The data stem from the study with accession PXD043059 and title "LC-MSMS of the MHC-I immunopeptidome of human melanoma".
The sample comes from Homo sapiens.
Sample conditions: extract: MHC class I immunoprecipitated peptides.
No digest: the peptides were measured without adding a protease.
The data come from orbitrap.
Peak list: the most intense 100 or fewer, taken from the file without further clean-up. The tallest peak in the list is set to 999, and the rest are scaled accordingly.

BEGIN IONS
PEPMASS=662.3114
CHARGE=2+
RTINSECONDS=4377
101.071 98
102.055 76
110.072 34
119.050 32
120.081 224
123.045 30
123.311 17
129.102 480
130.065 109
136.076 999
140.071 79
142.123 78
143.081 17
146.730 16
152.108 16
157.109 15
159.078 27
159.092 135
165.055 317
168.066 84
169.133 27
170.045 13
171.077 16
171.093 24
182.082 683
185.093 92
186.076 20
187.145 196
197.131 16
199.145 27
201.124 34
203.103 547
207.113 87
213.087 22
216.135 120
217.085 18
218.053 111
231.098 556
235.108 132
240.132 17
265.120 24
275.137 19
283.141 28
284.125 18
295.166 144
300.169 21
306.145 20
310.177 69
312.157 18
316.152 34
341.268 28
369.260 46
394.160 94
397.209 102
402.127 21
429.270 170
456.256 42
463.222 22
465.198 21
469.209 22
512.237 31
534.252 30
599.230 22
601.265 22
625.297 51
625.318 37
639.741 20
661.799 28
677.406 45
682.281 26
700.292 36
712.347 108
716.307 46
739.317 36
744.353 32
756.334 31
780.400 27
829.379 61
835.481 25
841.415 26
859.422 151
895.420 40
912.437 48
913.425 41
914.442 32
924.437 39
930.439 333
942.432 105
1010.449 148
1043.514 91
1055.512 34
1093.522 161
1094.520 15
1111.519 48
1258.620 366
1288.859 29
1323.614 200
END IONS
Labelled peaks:
102.055,immonium E
120.081,immonium F
136.076,immonium Y
182.082,y1
201.124,internal SL
203.103,a2
207.113,internal YA-CO
213.087,b2-H2O
216.135,internal SK
231.098,b2
235.108,internal YA
306.145,internal AFS
310.177,y2
316.152,internal SLD
394.160,b3
397.209,y3
463.222,internal FSLD
465.198,b4
469.209,internal YAFS
512.237,y4
625.318,y5
712.347,y6
841.415,y7-H2O
859.422,y7
912.437,y8-H2O
913.425,y8-NH3
1093.522,y9
1094.520,y9 iso1
1323.614,parent
Top hit: TEYAFSLDSKY (99%)
Mods: none
Formula: C61H86N12O21
Precursor mass error: +3.9 ppm
Intensity explained: 51%
Cleavages seen: 9 of 10
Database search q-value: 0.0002
Organism: Homo sapiens
Neutral mass: 1322.608 Da
Order not shown by the fragments: T1-E2